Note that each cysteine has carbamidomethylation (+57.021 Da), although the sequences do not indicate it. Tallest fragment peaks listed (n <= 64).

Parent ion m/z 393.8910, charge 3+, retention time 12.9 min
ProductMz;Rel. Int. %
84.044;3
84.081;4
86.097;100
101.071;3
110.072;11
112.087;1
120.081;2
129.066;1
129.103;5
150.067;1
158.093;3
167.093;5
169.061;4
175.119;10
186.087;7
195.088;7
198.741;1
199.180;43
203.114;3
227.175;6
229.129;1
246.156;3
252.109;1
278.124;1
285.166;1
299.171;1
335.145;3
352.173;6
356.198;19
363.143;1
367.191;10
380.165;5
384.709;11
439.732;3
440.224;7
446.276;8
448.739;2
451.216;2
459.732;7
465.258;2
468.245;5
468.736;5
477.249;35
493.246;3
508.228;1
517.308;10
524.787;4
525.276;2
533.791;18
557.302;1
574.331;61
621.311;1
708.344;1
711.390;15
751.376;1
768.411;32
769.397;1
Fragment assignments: y1 +R 175.119 | y2 +A 246.156 | y4 +SI 446.276 | y5 +A 517.308 | y6 +G 574.331 | y7 +H 711.390 | y7++ 356.198 | y8 +G 768.411 | y8++ 384.709 | y9++ +Q 448.739 | y10++ +G 477.249 | y11++ +L 533.791 | b2 +LL 227.175 | y1-NH3 158.093 | y2-NH3 229.129 | y6-NH3 557.302 | y9-H2O++ 439.732 | y9-NH3++ 440.224 | y10-H2O++ 468.245 | y10-NH3++ 468.736 | y11-H2O++ 524.787 | y11-NH3++ 525.276 | a2 199.180 | GA internal 129.066 | GH-CO internal 167.093 | GQ internal 186.087 | GH internal 195.088 | GHG internal 252.109 | LGQ internal 299.171 | GQGH internal 380.165 | immonium Q-NH3 84.044 | immonium L/I 86.097 | immonium Q 101.071 | immonium H 110.072 | immonium R-NH3 112.087
Suggested sequence: LLGQGHGASIAR
Posterior probability: 99%
Other possibilities: nothing close
PTMs: none
Monoisotopic mass: 1178.6520 Da
Mass error: -0.7 ppm
Share of listed intensity explained: 88%
Cleavages seen: 10 of 11
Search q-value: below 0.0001
Source protein: Phosphoinositide phospholipase C (SMACR_07277, A0A8S8ZI49)
Protein's organism: Sordaria macrospora
Neutral mass: 1178.651 Da

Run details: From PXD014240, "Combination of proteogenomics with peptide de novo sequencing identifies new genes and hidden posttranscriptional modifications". The sample analysed here came from Sordaria macrospora. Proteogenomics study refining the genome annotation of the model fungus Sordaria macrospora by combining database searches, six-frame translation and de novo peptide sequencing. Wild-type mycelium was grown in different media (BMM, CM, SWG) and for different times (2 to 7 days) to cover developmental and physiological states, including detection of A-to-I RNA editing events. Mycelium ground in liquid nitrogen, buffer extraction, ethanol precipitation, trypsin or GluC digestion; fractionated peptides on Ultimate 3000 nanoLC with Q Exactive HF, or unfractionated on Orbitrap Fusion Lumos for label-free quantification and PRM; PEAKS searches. Conditions of this sample: strain: R19027 (wild type); genotype: wild type; genome: PRJNA391581; material: mycelium; time: 7 days; medium: BMM liquid medium; method: trypsin digestion, pH 8. Proteins were digested with trypsin.